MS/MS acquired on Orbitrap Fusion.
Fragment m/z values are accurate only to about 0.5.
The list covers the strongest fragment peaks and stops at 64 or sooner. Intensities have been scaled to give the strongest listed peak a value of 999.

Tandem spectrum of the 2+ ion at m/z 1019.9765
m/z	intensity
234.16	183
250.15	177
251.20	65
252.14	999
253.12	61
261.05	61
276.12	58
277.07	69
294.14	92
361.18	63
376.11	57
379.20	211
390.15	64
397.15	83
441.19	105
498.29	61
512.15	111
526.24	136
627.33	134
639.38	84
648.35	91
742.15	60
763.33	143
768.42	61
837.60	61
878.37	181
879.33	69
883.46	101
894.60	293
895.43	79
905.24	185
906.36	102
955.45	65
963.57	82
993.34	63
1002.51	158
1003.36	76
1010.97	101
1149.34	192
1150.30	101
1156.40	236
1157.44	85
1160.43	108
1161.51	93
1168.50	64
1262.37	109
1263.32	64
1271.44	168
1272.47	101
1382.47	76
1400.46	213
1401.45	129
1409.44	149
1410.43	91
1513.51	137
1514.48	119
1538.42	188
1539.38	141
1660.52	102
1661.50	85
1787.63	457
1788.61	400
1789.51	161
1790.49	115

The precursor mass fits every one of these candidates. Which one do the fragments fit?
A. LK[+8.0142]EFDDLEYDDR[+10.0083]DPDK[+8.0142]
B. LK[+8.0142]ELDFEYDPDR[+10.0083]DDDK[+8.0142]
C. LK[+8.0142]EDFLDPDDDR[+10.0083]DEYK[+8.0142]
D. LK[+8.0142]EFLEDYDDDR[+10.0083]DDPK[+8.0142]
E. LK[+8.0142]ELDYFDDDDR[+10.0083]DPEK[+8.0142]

Option: D; peptide: LK[+8.0142]EFLEDYDDDR[+10.0083]DDPK[+8.0142]. Matched ions (b and y): 12 for A, 12 for B, 6 for C, 22 for D and 8 for E.

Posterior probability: 0.99
Fragment annotation:
  252.14 y2
  648.35 y5
  763.33 y6
  878.37 y7
  993.34 y8
  1156.40 y9
  1271.44 y10
  1400.46 y11
  1513.51 y12
  1660.52 y13
  963.57 y15++
  250.15 b2
  379.20 b3
  526.24 b4
  639.38 b5
  768.42 b6
  883.46 b7
  1161.51 b9
  1787.63 b14
  234.16 y2-H2O
  627.33 y10-H2O++
  1382.47 y11-H2O
  361.18 b3-H2O
  498.29 a4
  1010.97 precursor-H2O++
  879.33 y7 isotope
  1157.44 y9 isotope
  1272.47 y10 isotope
  1401.45 y11 isotope
  1514.48 y12 isotope
  1661.50 y13 isotope
  1788.61 b14 isotope